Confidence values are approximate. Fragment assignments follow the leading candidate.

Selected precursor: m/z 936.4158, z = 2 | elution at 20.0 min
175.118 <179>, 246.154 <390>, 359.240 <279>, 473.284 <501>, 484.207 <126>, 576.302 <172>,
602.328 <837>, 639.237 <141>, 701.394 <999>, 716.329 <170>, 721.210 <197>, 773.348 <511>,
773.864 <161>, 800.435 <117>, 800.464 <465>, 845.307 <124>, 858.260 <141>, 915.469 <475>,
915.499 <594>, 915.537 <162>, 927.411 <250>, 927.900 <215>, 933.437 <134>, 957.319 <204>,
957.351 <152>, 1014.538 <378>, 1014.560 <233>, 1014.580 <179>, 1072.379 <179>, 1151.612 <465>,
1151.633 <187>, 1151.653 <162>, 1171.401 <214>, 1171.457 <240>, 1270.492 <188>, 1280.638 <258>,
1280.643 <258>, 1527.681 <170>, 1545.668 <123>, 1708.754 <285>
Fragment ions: {"y1": 175.118, "y2": 246.154, "y3": 359.240, "y4": 473.284, "y10 2+": 576.302, "y5": 602.328, "y6": 701.394, "y12 2+": 716.329, "b6": 721.210, "y14 2+": 773.348, "y7": 800.464, "b7": 858.260, "y8": 915.499, "parent-H2O 2+": 927.411, "parent-NH3 2+": 927.900, "b8": 957.351, "y9": 1014.560, "b9": 1072.379, "y10": 1151.612, "b10": 1171.457, "b11": 1270.492, "y11": 1280.643, "y14-H2O": 1527.681, "y14": 1545.668, "y15": 1708.754}
Best match: YYGGC(triox)EHVDVVENLAR (prob. 90%)
Modifications: trioxidation on C5
Mass error: +0.8 ppm
Intensity explained: 73%
Cleavages seen: 14 of 15
Precursor neutral mass: 1870.817 Da
Order not fixed by the main ion series: none

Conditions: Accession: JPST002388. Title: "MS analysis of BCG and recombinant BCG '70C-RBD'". Conditions of this sample: organism: Mycobacterium bovis BCG; medium: Sauton medium; extract: SDS-PAGE gel band, in-gel trypsin digest. Protein cleavage by trypsin. The measurements were made on TripleTOF 5600.